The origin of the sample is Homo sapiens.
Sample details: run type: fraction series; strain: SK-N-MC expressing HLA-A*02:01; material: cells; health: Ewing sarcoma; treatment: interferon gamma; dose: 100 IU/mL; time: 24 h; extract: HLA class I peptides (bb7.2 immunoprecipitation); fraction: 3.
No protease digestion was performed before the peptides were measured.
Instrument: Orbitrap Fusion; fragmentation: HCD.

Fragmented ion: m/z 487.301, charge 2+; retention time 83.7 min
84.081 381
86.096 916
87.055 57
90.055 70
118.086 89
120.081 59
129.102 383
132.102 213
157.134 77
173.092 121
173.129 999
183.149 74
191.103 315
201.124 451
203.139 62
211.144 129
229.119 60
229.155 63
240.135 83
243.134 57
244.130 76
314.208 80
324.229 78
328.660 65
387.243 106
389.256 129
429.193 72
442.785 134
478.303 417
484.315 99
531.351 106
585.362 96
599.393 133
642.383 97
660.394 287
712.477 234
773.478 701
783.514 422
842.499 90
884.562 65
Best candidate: SLLELSKAI
Confidence: 60%
Competing matches: SLLEKLSAL [20%]; SILSELKAL [10%]
Fragment annotation, taking the likeliest candidate: 173.13 a2 | 86.10 L/I immonium | 773.48 y7 | 201.12 b2 | 84.08 K-NH3 immonium | 660.39 y6 | 132.10 y1 | 387.24 y7^2+ | 531.35 y5 | 642.38 y6-H2O | 842.50 b8 | 314.21 b3 | 203.14 y2 | 243.13 LE internal